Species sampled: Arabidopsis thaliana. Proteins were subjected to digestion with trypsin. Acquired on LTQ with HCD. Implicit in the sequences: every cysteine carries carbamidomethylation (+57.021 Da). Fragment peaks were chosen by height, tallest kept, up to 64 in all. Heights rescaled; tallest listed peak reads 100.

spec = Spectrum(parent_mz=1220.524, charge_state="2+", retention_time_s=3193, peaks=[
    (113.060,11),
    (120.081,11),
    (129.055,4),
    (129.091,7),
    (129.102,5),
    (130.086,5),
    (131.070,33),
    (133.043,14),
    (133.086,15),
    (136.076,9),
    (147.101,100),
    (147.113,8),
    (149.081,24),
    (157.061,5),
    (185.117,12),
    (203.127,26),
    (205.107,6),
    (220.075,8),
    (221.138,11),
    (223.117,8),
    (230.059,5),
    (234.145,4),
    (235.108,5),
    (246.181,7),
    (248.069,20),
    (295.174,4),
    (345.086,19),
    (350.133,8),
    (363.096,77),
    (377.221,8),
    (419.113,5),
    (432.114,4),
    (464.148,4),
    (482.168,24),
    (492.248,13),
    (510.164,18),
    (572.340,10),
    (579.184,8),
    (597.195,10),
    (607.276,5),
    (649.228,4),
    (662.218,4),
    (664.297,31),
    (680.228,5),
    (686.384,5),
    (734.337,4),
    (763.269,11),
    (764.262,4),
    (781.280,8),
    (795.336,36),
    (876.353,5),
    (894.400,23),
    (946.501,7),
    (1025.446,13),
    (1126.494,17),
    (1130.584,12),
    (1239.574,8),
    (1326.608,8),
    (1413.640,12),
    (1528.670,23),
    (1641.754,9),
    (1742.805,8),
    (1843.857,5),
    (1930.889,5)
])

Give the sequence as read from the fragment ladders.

The uncharged mass of the precursor at m/z 1220.524 (2+) is 2439.033 Da.

Starting from water plus a proton (19.018), the y series reads from the C-terminus:
y1 147.113: +128.095 = K
y2 246.181: +99.068 = V
y3 377.221: +131.040 = M
y4 492.248: +115.027 = D
y5 607.276: +115.028 = D
y6 664.297: +57.021 = G
y7 795.336: +131.039 = M
y8 894.400: +99.064 = V
y9 1025.446: +131.046 = M
y10 1126.494: +101.048 = T
y11 1239.574: +113.080 = L/I
y12 1326.608: +87.034 = S
y13 1413.640: +87.032 = S
y14 1528.670: +115.030 = D
y15 1641.754: +113.084 = L/I
y16 1742.805: +101.051 = T
y17 1843.857: +101.052 = T
y18 1930.889: +87.032 = S
From the last y ion up to MH+: 509.15 = a gap, left open

b ions in order from the N-terminus, measured from a proton (1.007):
b2 248.069: +247.062 = maybe C(+57.02) + S; order not shown
b3 363.096: +115.027 = D
b4 510.164: +147.068 = F
b5 597.195: +87.031 = S

The steps fix {247.062}DFSTTLDSSLTMVMGDDMVK, where a mass stands for residues that they leave open. Mass does not tell L from I, so L stands for either.

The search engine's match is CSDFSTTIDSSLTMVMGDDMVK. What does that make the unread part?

247.062 = C(+57.02)S (calculated 247.063)
Its calculated mass is 2439.031 Da, and the precursor gives 2439.033.

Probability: 99%
Peak labels: 147.113 is y1 +K | 246.181 is y2 +V | 377.221 is y3 +M | 492.248 is y4 +D | 607.276 is y5 +D | 664.297 is y6 +G | 795.336 is y7 +M | 894.400 is y8 +V | 1025.446 is y9 +M | 1126.494 is y10 +T | 1239.574 is y11 +L | 1326.608 is y12 +S | 1413.640 is y13 +S | 1528.670 is y14 +D | 1641.754 is y15 +I | 1742.805 is y16 +T | 1843.857 is y17 +T | 1930.889 is y18 +S | 248.069 is b2 +CS | 363.096 is b3 +D | 510.164 is b4 +F | 597.195 is b5 +S | 129.102 is y1-H2O | 130.086 is y1-NH3 | 230.059 is b2-H2O | 345.086 is b3-H2O | 579.184 is b5-H2O | 680.228 is b6-H2O | 781.280 is b7-H2O | 133.043 is a1 | 220.075 is a2 | 482.168 is a4 | 235.108 is FS internal | 350.133 is SDF internal | 120.081 is imm. F